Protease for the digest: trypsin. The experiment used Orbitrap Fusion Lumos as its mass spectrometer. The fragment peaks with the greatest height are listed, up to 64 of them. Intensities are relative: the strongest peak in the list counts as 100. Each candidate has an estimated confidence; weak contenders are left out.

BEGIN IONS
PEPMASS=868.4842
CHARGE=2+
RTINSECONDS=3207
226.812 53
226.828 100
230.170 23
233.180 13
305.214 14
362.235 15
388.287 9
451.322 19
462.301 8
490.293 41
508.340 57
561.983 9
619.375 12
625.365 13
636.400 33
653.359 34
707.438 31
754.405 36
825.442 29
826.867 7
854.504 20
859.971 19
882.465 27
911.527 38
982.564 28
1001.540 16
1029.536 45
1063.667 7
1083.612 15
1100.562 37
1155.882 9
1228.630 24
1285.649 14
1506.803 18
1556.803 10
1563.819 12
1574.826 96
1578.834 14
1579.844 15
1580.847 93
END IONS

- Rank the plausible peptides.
  [+304.2071]-GQYTAGFAQGK[+304.2071] (99%)

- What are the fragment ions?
  305.214 [tag ion], 362.235 [b(1)], 451.322 [y(1)], 462.301 [a(2)], 490.293 [b(2)], 508.340 [y(2)], 619.375 [y(3)-17], 625.365 [a(3)], 636.400 [y(3)], 653.359 [b(3)], 707.438 [y(4)], 754.405 [b(4)], 825.442 [b(5)], 854.504 [y(5)], 859.971 [prec-17(2+)], 882.465 [b(6)], 911.527 [y(6)], 982.564 [y(7)], 1001.540 [a(7)], 1029.536 [b(7)], 1083.612 [y(8)], 1100.562 [b(8)], 1228.630 [b(9)], 1285.649 [b(10)]

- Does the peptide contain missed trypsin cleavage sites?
  None present.